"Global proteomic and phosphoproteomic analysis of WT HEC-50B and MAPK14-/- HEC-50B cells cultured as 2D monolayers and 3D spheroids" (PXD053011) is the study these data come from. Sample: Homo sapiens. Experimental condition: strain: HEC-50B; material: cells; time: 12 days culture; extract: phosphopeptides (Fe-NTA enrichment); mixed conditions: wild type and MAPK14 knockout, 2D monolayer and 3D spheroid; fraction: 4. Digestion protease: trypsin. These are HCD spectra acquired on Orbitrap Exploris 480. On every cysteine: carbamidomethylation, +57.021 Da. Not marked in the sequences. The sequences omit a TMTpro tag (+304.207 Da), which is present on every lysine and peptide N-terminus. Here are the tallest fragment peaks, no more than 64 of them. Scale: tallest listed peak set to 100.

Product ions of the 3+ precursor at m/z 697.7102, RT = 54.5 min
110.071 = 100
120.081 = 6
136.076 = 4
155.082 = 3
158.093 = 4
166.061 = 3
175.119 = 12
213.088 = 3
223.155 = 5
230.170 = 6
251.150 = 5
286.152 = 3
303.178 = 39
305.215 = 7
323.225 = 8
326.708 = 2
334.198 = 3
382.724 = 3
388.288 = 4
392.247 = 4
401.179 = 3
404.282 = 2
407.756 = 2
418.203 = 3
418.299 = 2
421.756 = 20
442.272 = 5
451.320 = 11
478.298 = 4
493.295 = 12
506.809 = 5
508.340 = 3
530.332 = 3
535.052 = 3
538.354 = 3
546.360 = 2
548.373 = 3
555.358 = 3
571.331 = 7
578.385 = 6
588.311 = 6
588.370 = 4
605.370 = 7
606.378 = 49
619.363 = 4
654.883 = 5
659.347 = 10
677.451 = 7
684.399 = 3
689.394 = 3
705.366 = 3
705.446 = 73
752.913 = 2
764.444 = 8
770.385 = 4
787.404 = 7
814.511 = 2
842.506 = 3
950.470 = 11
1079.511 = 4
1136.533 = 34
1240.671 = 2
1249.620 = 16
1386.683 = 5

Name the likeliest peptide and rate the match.
STLVHLGEYQAAVDGAR (prob. 99%)

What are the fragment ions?
110.071 -> imm H, 705.446 -> b4, 606.378 -> b3, 303.178 -> y3, 1136.533 -> y11, 421.756 -> b5²⁺, 1249.620 -> y12, 493.295 -> b2, 175.119 -> y1, 950.470 -> y9, 659.347 -> y7, 787.404 -> y8, 677.451 -> a4, 571.331 -> b8²⁺, 305.215 -> intact tag, 578.385 -> a3, 588.311 -> y6, 251.150 -> internal HL, 506.809 -> b7²⁺, 223.155 -> internal HL-CO, 1386.683 -> y13, 1079.511 -> y10, 588.370 -> b3-H2O, 392.247 -> b1, 158.093 -> y1-NH3, 478.298 -> b6²⁺, 770.385 -> y8-NH3, 136.076 -> imm Y, 842.506 -> b5, 401.179 -> y4-NH3, 286.152 -> y3-NH3, 418.203 -> y4, 814.511 -> a5

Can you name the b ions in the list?
b1, b2, b3, b4, b5, b6, b7 and b8.